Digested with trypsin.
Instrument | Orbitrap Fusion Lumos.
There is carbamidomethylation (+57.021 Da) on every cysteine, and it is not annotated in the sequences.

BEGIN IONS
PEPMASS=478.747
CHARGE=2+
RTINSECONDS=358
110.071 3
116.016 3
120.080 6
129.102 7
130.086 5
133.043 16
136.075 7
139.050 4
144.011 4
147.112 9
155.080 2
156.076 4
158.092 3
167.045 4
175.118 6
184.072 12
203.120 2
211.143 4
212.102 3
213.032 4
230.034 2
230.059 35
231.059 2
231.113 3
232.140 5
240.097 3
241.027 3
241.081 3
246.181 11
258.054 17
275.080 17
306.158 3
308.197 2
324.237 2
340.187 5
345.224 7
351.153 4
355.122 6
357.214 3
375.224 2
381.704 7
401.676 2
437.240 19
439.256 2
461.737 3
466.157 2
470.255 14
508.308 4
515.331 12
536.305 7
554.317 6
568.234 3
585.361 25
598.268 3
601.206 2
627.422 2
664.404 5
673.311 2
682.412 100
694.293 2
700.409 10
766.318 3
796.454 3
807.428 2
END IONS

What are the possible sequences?
- CNPPLEVK - 99%

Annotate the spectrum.
y1-H2O at 129.102; y1-NH3 at 130.086; a1 at 133.043; y1 at 147.112; int. PL at 211.143; int. NP at 212.102; y2 at 246.181; b2-NH3 at 258.054; b2 at 275.080; int. PPL at 308.197; int. PLE at 340.187; y3-H2O at 357.214; y3 at 375.224; int. PPLE at 437.240; int. PLEV at 439.256; int. PPLEV at 536.305; y5 at 585.361; y6-H2O at 664.404; y6 at 682.412; y7 at 796.454

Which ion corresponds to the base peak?
The signal at m/z 682.412 corresponds to y6, namely the last 6 residues (PPLEVK), charge 1+.

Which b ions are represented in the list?
b2.

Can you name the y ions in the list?
y1, y2, y3, y5, y6 and y7.